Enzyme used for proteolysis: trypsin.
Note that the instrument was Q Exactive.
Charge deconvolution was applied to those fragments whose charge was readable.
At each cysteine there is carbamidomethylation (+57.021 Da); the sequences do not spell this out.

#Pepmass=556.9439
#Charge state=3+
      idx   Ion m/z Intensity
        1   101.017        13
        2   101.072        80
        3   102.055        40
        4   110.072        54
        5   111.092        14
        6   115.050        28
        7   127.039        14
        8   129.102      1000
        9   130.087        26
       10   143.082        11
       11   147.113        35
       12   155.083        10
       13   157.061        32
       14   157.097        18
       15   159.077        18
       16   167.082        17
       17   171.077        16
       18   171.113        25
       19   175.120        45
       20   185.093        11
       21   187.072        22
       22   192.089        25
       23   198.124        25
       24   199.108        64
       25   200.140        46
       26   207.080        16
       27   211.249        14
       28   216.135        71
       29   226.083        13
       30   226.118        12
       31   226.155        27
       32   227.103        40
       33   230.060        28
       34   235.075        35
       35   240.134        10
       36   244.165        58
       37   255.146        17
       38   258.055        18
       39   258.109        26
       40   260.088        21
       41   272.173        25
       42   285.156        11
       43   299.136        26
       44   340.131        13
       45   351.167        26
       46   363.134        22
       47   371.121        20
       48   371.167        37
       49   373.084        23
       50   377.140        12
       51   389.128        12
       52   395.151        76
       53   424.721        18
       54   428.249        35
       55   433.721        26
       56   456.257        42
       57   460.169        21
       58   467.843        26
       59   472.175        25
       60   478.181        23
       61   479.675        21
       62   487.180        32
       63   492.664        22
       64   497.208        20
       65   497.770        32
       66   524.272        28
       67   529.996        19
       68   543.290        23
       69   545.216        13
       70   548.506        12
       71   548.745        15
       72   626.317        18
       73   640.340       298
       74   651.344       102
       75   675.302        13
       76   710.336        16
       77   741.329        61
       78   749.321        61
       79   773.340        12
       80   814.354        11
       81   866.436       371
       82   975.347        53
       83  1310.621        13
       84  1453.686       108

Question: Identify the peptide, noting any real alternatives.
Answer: SKSDGEAKPEPSPSPR (prob. 0.99)

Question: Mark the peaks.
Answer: Imm-E = 102.055, b3-H2O++ = 143.082, y1 = 175.120, b2-H2O = 198.124, b2-NH3 = 199.108, b2 = 216.135, y2-NH3 = 255.146, internal GEA = 258.109, internal SDG = 260.088, y2 = 272.173, b3-H2O = 285.156, internal SDGE = 389.128, y8-H2O++ = 424.721, y8++ = 433.721, y4 = 456.257, y9++ = 497.770, y5 = 543.290, y12++ = 626.317, y6 = 640.340, b7 = 675.302, y8 = 866.436, b13 = 1310.621, y14 = 1453.686

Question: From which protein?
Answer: DNA (cytosine-5)-methyltransferase 1 (DNMT1, P26358), residues 141 to 156.

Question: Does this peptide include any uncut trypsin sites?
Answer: n = 1; after K2.